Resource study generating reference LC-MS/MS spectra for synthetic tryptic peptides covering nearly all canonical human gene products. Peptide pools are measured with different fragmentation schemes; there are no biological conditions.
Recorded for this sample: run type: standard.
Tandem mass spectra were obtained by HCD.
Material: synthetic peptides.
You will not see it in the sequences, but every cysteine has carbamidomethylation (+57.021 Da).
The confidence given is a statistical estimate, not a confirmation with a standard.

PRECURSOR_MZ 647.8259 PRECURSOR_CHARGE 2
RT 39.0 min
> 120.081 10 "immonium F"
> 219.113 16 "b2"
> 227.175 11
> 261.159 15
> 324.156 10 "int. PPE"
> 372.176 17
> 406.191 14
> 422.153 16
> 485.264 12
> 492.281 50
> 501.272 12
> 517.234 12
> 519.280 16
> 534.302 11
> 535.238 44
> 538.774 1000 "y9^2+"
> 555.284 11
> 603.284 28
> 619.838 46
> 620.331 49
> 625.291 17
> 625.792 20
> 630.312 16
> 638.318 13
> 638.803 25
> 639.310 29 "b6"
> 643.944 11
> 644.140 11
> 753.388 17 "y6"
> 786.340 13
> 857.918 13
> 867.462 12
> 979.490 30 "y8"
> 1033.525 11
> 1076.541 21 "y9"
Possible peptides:
1. FAPPEPPEPWK, high, 90%
Explained intensity: 68%
Observed mass: 1293.637 Da